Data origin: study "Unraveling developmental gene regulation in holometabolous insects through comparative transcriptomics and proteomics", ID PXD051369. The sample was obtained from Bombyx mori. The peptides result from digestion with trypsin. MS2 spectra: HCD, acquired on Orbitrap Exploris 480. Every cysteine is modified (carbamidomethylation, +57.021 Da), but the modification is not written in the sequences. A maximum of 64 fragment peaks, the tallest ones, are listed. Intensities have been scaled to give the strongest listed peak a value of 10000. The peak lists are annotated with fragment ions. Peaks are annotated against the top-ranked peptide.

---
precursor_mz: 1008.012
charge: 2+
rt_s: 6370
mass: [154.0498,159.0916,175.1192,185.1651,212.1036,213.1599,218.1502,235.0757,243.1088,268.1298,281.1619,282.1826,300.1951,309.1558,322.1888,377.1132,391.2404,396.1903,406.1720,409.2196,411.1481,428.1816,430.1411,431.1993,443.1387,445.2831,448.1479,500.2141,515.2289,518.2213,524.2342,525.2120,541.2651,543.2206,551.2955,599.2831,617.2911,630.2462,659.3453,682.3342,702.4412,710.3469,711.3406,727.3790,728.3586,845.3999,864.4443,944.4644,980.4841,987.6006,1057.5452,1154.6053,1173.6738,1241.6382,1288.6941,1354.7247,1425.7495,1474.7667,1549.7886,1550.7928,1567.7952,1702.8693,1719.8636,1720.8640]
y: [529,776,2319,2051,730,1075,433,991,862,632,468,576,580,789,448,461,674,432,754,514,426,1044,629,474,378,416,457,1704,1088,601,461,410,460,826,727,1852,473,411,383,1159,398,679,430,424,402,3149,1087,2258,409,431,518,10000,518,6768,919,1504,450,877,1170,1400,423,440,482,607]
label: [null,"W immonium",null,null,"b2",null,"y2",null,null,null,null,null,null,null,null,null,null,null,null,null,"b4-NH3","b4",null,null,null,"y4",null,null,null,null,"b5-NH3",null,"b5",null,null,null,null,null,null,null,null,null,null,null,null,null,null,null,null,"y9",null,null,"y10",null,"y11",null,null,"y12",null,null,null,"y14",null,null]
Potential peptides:
- NPTDLWDWTALKENIAK, probability 90%
PTMs: none | Chemical formula: C92H139N23O28 | Explained intensity: 12% | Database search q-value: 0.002 | From protein: Ribonucleoside-diphosphate reductase (101741714, A0A8R2ALM6) | Protein positions: 581-597 | Taxon: Bombyx mori | Neutral mass: 2014.009 Da | Order not shown by the fragments: N1-P2, T9-E13, N14-I15, A16-K17